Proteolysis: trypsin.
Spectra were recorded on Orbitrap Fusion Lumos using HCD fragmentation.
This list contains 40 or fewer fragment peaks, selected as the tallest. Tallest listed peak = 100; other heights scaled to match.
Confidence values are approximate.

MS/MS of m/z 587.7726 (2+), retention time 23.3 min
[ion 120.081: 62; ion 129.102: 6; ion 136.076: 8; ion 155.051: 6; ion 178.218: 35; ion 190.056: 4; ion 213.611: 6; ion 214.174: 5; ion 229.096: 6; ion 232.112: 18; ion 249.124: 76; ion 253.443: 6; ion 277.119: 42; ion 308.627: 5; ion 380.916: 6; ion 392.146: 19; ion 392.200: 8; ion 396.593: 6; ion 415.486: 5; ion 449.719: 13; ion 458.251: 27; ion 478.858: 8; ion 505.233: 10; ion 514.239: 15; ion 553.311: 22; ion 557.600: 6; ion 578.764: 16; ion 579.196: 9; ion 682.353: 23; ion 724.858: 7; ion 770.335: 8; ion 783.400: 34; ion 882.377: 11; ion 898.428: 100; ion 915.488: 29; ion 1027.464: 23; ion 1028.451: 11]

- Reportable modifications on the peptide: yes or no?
  Negative.

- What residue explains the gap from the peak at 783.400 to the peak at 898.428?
  The distance between the peaks is 115.028, which fits the residue mass of aspartate (D), 115.027.

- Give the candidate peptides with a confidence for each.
  FEDTESYRK
Estimated confidence: almost certain

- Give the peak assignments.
  imm F 120.08 | y1-H2O 129.10 | imm Y 136.08 | a2 249.12 | b2 277.12 | b3 392.15 | y6 2+ 392.20 | y7 2+ 449.72 | y8-H2O 2+ 505.23 | y8 2+ 514.24 | y4 553.31 | p-H2O 2+ 578.76 | y5 682.35 | y6 783.40 | y7 898.43 | y8 1027.46

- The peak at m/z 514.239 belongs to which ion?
  m/z 514.239 is assigned as y8 2+, that is, the last 8 residues (EDTESYRK), charge 2+.

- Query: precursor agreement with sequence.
  Compared with the calculated m/z (587.7724), the error amounts to +0.4 ppm.

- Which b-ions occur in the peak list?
  b2 and b3.